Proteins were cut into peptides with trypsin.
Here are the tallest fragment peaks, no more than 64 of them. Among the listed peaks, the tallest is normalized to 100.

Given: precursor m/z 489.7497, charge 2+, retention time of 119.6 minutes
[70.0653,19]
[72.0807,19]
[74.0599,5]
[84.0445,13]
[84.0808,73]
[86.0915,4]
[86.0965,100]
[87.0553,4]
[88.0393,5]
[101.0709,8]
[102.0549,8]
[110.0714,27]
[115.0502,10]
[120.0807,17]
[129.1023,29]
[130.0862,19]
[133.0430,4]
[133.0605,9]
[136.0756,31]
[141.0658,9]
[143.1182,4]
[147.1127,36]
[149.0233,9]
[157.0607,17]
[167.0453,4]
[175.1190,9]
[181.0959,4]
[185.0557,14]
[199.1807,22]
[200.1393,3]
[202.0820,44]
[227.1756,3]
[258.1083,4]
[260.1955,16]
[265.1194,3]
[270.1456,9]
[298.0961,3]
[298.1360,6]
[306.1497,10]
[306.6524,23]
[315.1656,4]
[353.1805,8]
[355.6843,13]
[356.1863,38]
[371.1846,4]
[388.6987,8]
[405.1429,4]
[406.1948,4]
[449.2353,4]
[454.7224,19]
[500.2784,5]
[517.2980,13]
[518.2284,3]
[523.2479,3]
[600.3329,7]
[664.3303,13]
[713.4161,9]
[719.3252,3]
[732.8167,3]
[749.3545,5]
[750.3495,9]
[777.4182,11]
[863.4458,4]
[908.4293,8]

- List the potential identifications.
  SNLM[Oxidation]QEIK - secure

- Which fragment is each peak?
  84.0445: Imm-E-H2O, 84.0808: Imm-K-NH3, 86.0965: Imm-L/I, 87.0553: Imm-N, 101.0709: Imm-Q, 102.0549: Imm-E, 129.1023: y1-H2O+, 130.0862: y1-NH3+, 147.1127: y1+, 185.0557: b2-NH3+, 202.0820: b2+, 260.1955: y2+, 298.1360: b3-NH3+, 315.1656: b3+, 405.1429: internal M[Oxidation]QE, 517.2980: y4+, 518.2284: internal LM[Oxidation]QE, 600.3329: y5-CH4SO+, 664.3303: y5+, 713.4161: y6-CH4SO+, 777.4182: y6+